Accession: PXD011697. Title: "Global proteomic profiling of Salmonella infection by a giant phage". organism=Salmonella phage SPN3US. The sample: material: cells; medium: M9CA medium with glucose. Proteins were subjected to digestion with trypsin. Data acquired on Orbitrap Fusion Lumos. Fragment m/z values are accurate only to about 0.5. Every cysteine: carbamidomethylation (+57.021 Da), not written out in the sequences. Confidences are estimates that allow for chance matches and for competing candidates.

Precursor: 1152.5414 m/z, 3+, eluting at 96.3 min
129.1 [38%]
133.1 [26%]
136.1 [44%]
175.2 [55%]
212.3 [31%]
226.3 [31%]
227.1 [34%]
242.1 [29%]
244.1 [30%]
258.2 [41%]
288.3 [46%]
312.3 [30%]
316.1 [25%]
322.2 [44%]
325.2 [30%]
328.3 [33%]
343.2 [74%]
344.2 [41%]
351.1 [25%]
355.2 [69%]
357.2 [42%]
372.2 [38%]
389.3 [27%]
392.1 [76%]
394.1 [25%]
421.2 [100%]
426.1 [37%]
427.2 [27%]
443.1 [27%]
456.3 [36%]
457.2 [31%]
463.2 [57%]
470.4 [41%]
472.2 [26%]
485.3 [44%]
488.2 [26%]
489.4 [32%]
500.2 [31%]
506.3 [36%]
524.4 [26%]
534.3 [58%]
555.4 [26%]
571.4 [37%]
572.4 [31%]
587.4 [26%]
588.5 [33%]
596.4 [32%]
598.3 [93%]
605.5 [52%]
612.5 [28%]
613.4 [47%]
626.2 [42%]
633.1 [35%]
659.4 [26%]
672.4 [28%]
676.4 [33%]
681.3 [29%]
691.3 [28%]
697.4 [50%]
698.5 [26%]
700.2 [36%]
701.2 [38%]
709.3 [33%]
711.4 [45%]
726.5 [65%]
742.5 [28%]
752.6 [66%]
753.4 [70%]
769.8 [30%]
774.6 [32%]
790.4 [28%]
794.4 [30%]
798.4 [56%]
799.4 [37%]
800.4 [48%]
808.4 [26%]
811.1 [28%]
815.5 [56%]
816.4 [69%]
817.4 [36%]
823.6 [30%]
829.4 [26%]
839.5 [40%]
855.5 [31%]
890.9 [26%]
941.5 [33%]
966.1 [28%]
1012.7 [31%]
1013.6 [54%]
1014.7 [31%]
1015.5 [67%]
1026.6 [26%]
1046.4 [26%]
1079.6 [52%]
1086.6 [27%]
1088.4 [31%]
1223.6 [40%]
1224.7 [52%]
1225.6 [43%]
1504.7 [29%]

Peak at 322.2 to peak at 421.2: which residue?
Difference 99.0, in line with valine (V) (residue mass 99.1).

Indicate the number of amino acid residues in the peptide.
Residue count: 31.

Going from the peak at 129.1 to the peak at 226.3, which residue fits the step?
The difference is 97.2, which corresponds to proline (P), residue mass 97.1.

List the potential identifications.
GAPNCLLLSDLPFM(+15.99)AYATPEQACENAAIVM(+15.99)R
Assignment confidence: 99%

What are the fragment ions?
y_1+ = 175.2; y_2+ = 322.2; y_3+ = 421.2; y_4+ = 534.3; y_5+ = 605.5; y_6+ = 676.4; y_7+ = 790.4; y_9+ = 1079.6; y_13+ = 1504.7; b_2+ = 129.1; b_3+ = 226.3; b_5+ = 500.2; b_6+ = 613.4; b_7+ = 726.5; y_5-H2O+ = 587.4; y_6-NH3+ = 659.4; a_5+ = 472.2; imm(Y) = 136.1

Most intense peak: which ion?
Assignment for m/z 421.2: y_3+, i.e. the last 3 residues (VMR), charge 1+.

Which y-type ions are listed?
y1, y2, y3, y4, y5, y6, y7, y9 and y13.